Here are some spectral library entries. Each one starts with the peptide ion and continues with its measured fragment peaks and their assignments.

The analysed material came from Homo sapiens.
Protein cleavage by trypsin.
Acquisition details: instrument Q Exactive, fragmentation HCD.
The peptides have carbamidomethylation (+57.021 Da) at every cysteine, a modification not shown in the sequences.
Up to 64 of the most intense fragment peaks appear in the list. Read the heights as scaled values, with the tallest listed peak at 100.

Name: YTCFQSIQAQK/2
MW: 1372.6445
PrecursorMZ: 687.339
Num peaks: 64
101.07 20 Imm-Q
110.07 26
119.08 66
120.08 31 Imm-F
127.09 70
129.10 100 y1-H2O+
130.09 21 y1-NH3+
133.04 42 Imm-C(cam)
136.08 72 Imm-Y
144.12 16
147.11 54 y1+
172.11 33
175.12 28
186.09 13
192.10 31
195.08 23
200.14 26
212.10 32
228.14 12
230.12 37
237.13 43 a2+
258.15 11 y2-NH3+
260.20 24
262.09 12
265.12 20 b2+
280.11 23
283.14 50
327.13 17
346.22 22 y3+
361.25 24
407.14 24 b3-H2O+
410.18 25
428.18 27
436.17 11 int CFQ
440.22 16
457.25 12 y4-NH3+
474.27 22 y4+
494.32 15
605.34 11
669.37 17
670.36 11
674.39 37 y6+
755.85 37
756.34 19
785.43 19 y7-NH3+
802.46 30 y7+
803.45 11
811.43 11
815.95 24
829.39 21
844.47 32
848.46 11
879.99 48
880.95 28
916.45 22
946.47 11
949.53 35 y8+
950.52 17
1109.55 28 y9+
1110.54 12
1118.59 15
1130.59 14
1147.55 16
1210.57 12
How sure: almost certain, 99%

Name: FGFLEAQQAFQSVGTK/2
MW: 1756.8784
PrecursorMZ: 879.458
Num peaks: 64
147.11 11 y1+
175.12 20
200.14 10
205.10 21 b2+
212.10 37
233.17 13
239.12 17
243.14 17
305.19 37 y3+
307.15 14
309.16 32
325.19 22
352.17 64 b3+
394.25 40
396.23 10
404.26 12 y4+
422.25 35
437.27 14
465.27 14
488.29 36
491.29 28 y5+
493.28 28
559.27 15
566.31 11
576.30 11
588.30 10
594.32 18
594.79 38
603.32 13
619.35 19 y6+
651.33 11
674.35 22
766.41 33 y7+
787.44 19
810.41 10
822.92 11
831.93 29
837.45 40 y8+
857.42 10
862.45 12
871.44 41
948.50 13 y9-NH3+
950.50 31
965.51 31 y9+
1076.56 18 y10-NH3+
1077.54 11
1079.55 23
1093.57 28 y10+
1117.55 11
1164.63 58 y11+
1166.59 60
1167.53 16
1188.59 18
1189.57 11
1267.63 81 b11+
1272.63 15
1293.66 43 y12+
1301.67 12
1338.67 100
1448.71 11
1451.73 25
1519.74 20
1565.78 23
1662.81 16
How sure: almost certain, 99%

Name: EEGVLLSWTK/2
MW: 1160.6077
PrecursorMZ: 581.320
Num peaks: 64
84.05 9 Imm-E-H2O
84.08 8 Imm-K-NH3
86.10 100 Imm-L/I
87.06 4
101.07 4
102.06 11 a1+
104.05 5
110.07 9
120.08 24
129.10 25 y1-H2O+
130.09 6 y1-NH3+
131.08 4
133.04 6
136.08 14
147.11 13 y1+
157.10 3
169.14 9
171.12 3
173.13 3
175.12 4
183.15 5
185.17 19
186.13 3
199.18 4
201.13 5
211.15 4
211.85 6
212.10 10
213.16 6
215.14 5
217.14 7
231.10 6 a2+
234.15 9
241.08 5 b2-H2O+
244.17 5
248.16 4 y2+
259.10 3 b2+
274.12 3
311.18 5
347.23 4
369.18 12
397.18 7 b4-H2O+
434.25 3 y3+
446.23 6
516.28 4
521.27 8 y4+
524.79 19
546.29 4
575.34 4
586.35 4
634.36 10 y5+
675.33 4
693.34 3
699.45 7
738.42 11
747.45 17 y6+
767.85 3
794.39 3
837.49 6
855.52 5
891.47 8
903.53 5 y8+
951.52 10
952.51 3
How sure: almost certain, 99%